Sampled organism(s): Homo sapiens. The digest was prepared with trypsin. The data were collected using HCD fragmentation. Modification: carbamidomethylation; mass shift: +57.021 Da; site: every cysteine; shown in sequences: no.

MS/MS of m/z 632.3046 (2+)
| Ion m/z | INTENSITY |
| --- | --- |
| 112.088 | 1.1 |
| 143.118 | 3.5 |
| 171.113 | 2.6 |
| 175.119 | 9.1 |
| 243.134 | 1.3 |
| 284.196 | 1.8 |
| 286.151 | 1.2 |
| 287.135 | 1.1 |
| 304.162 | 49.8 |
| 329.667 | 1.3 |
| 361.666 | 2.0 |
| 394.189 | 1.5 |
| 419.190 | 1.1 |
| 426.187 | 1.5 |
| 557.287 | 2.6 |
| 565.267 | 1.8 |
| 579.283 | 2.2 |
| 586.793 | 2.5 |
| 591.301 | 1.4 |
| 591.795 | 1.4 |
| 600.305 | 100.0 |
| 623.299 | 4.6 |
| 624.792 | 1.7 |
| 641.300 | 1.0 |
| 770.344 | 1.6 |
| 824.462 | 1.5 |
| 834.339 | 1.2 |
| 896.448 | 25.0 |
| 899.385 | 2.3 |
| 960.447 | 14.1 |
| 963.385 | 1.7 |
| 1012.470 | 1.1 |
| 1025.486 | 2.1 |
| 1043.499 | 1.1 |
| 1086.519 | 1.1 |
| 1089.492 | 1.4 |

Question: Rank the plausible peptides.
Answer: GLLEEM(+15.99)RDER [99%]

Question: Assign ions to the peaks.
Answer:
175.12 → y1 +R
304.16 → y2 +E
419.19 → y3 +D
361.67 → y5(2+) +M(+15.99)R
426.19 → y6(2+) +E
171.11 → b2 +GL
284.20 → b3 +L
960.45 → b8
1089.49 → b9 +E
286.15 → y2-18
287.14 → y2-17
329.67 → y5-64(2+)
834.34 → y6-17
394.19 → y6-64(2+)
963.39 → y7-17
896.45 → b8-64
1025.49 → b9-64
143.12 → a2
600.31 → precursor-64(2+)
623.30 → precursor-18(2+)
112.09 → imm R-17

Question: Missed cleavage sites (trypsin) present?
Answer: Total missed: 1 (after R7).

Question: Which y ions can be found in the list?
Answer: y1, y2, y3, y5 and y6.

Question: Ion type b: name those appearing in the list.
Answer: b2, b3, b8 and b9.

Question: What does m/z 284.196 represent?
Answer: The ion observed at m/z 284.196 is b3. It represents the first 3 residues (GLL), charge 1+.